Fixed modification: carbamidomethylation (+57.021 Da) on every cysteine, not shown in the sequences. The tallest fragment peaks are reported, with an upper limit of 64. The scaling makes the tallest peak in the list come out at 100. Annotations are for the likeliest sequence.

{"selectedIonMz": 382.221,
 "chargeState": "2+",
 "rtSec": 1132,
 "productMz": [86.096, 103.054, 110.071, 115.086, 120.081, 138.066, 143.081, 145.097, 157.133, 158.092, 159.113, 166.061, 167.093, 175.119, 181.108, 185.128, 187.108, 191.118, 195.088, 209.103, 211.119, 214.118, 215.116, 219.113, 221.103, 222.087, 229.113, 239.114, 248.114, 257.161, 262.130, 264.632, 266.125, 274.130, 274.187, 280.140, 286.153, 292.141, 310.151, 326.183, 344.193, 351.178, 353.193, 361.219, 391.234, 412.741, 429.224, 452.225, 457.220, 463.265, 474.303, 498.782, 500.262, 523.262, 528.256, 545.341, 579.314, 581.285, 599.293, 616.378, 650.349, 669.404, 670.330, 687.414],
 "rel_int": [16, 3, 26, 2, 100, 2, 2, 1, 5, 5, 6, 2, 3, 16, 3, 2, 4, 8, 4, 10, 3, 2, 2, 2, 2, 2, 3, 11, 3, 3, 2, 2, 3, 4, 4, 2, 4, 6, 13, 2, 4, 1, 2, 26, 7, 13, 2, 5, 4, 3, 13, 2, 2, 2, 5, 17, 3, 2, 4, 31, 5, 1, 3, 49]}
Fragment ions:
m/z 86.096: L/I immonium
m/z 120.081: F immonium
m/z 157.133: a2
m/z 185.128: b2
m/z 391.234: y3
m/z 579.314: y5
m/z 650.349: y6
Plausible peptides: {"LASTPFK": "leaning"}
Likely co-fragmented peptide: FATHAAALSVR (3+, m/z 381.88): y1 175.119, b2 219.113, y2 274.187, y3 361.219, b4 457.220, y4 474.303, b5 528.256, y5 545.341, b6 599.293, y6 616.378, b7 670.330, y7 687.414

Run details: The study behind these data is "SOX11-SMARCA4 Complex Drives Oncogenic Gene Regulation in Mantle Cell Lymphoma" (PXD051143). Sample from Homo sapiens. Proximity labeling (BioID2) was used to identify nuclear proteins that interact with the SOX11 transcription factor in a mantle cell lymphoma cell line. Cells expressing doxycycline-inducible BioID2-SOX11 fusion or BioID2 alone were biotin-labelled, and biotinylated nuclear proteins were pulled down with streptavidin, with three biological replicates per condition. The sample: strain: JVM2; material: nuclear protein extract; genotype: BioID2 only (control); treatment: doxycycline 0.1 ug/mL and biotin 50 uM; time: 24 h; extract: streptavidin pull-down of biotinylated proteins. Digested with trypsin. MS/MS on Orbitrap Fusion Lumos, fragmentation by HCD.